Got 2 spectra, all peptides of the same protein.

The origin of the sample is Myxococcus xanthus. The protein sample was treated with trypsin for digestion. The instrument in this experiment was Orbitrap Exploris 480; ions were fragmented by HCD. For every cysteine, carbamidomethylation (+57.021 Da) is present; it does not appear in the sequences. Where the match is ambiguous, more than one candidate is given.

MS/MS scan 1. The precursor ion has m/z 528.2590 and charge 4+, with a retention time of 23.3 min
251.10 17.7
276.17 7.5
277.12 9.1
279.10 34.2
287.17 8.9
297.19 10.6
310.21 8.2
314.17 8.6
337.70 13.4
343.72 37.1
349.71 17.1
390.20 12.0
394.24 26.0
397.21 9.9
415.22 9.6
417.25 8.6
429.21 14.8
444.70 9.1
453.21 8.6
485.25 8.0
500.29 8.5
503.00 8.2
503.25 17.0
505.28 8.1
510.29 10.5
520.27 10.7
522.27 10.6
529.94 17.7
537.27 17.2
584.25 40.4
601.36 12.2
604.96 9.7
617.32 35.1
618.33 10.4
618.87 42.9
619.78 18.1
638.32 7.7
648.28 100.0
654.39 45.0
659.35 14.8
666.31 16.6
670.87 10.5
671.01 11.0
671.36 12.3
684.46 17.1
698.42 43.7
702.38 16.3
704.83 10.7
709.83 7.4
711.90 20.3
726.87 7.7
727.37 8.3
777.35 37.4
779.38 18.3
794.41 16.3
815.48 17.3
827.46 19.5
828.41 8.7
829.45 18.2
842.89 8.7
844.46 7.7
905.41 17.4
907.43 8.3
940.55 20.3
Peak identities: 520.27 y4; 617.32 y5; 777.35 y6; 905.41 y7; 453.21 y7^2+; 584.25 y9^2+; 619.78 y10^2+; 648.28 y11^2+; 704.83 y12^2+; 842.89 y14^2+; 604.96 y15^3+; 503.00 y17^4+; 702.38 b6; 815.48 b7; 444.70 y7-17^2+; 503.25 y17^4+ isotope
Top hit: TPVKEFLGADFQCPRCGK
Assignment confidence: 0.99

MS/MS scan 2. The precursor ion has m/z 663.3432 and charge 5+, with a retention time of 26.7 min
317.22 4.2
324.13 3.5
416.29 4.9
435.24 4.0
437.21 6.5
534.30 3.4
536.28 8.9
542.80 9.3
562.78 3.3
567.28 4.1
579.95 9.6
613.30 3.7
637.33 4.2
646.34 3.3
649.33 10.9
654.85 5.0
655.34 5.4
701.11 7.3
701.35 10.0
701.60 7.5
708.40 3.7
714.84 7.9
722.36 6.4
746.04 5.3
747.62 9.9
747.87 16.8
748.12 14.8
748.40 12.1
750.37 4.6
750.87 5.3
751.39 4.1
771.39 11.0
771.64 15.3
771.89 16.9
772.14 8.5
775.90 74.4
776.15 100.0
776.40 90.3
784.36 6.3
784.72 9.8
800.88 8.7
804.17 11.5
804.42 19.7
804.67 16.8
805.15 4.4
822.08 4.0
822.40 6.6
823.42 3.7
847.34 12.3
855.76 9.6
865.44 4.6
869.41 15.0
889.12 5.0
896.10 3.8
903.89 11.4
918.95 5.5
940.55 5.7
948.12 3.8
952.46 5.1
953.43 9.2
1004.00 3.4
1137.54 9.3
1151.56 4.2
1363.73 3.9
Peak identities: 317.22 y3; 416.29 y4; 708.40 y6; 823.42 y7; 952.46 y8; 1137.54 y10; 714.84 y13^2+; 750.37 y14^2+; 800.88 y15^2+; 869.41 y16^2+; 579.95 y16^3+; 918.95 y17^2+; 1004.00 y19^2+; 722.36 y21^3+; 746.04 y22^3+; 822.08 y24^3+; 855.76 y25^3+; 1363.73 b14; 750.87 y14^2+ isotope
Top hit: VILGEHVTLDAGTGLVHTAPGHGQEDYEVGLK
Assignment confidence: 0.99

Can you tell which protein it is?
Isoleucine--tRNA ligase (ileS, Q1DFE1).

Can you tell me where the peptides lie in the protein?
VILGEHVTLDAGTGLVHTAPGHGQEDYEVGLK (345-376), TPVKEFLGADFQCPRCGK (545-562).

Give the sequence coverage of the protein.
The sequence coverage is 50 of 966 residues, equal to 5%.